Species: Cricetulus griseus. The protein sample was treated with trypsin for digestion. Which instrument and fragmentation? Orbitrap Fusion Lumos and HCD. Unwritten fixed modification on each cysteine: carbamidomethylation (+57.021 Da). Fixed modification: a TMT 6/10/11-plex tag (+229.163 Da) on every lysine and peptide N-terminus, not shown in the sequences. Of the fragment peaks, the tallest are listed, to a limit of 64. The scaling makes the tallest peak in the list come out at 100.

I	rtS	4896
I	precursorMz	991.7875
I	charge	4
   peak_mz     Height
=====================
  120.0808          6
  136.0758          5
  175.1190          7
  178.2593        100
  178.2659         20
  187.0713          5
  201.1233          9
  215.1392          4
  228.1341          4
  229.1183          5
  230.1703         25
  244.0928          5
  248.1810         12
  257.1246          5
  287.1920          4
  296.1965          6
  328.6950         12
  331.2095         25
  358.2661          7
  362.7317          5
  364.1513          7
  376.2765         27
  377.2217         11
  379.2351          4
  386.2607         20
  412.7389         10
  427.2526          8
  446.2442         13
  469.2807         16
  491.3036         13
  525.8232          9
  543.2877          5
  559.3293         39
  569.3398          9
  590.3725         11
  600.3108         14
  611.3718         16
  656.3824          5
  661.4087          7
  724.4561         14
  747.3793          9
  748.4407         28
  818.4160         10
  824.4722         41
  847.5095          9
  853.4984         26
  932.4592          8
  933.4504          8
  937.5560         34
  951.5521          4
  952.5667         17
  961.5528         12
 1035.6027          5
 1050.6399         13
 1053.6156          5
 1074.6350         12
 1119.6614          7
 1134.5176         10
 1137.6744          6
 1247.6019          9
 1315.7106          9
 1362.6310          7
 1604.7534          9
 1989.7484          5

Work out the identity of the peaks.
120.08 (Imm-F), 175.12 (y(1)), 230.17 (intact tag), 244.09 (int. GEG), 257.12 (int. GAQ), 331.21 (y(3)), 379.24 (int. IPPA), 446.24 (b(2)), 543.29 (y(5)), 559.33 (b(3)), 600.31 (y(6)), 656.38 (b(4)), 747.38 (y(7)), 818.42 (y(8)), 824.47 (b(6)), 932.46 (y(9)), 937.56 (b(7)), 1050.64 (b(8)), 1119.66 (b(9)-H2O), 1134.52 (y(11)), 1137.67 (b(9)), 1247.60 (y(12)), 1362.63 (y(13)), 1604.75 (y(15))

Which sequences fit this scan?
SEIPPALISLGEGLITAGAQLVELDLSDNAFGPDGVR
Posterior probability: 99%
Competing matches: nothing close
Probably mixed in: GVPQIEVTFDIDANGILNVSAVDK [z=3] - 376.28 (y(1)), 386.26 (b(2)), 491.30 (y(2)), 590.37 (y(3)), 611.37 (b(4)), 661.41 (y(4)), 724.46 (b(5)), 748.44 (y(5)), 847.51 (y(6)), 853.50 (b(6)), 952.57 (b(7)), 961.55 (y(7)), 1053.62 (b(8)), 1074.64 (y(8)), 1315.71 (b(10))